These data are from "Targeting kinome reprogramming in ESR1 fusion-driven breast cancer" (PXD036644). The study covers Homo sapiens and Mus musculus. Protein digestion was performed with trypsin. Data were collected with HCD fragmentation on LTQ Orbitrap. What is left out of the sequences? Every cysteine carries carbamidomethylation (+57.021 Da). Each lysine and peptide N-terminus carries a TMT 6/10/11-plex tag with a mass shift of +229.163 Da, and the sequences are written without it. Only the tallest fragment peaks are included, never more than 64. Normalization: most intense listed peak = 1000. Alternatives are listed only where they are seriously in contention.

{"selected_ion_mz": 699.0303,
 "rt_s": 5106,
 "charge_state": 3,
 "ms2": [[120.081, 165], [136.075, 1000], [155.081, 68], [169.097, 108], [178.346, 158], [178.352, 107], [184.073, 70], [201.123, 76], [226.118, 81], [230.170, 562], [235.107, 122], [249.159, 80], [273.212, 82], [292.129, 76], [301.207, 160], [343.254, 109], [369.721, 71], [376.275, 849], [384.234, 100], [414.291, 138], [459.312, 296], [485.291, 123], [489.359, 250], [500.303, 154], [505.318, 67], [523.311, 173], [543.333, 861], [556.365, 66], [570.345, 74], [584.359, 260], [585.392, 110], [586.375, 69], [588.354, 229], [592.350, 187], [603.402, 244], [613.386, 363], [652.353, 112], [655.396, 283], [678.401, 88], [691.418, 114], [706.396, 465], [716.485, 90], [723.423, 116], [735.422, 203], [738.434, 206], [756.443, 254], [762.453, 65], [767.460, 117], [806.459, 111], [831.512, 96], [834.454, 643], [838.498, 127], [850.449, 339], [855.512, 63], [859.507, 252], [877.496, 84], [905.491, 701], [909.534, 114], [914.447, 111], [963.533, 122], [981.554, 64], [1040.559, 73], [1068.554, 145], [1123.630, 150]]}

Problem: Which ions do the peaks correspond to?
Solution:
- y1, 376.275
- y2, 523.311
- y3, 652.353
- y5, 914.447
- b1, 343.254
- b2, 414.291
- b3, 543.333
- b4, 706.396
- b5, 834.454
- b6, 905.491
- b7, 1068.554
- y2-CH4SO, 459.312
- y3-CH4SO, 588.354
- y4-CH4SO, 735.422
- y5-CH4SO, 850.449
- y6-CH4SO, 963.533
- a4, 678.401
- a5, 806.459
- a6, 877.496
- a7, 1040.559
- internal AY, 235.107
- internal YQ, 292.129
- imm F, 120.081
- imm Y, 136.075
- whole tag, 230.170

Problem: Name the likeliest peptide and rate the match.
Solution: LAEYQAYIDFEM(ox)K (secure)

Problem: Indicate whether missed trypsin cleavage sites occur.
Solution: None were missed.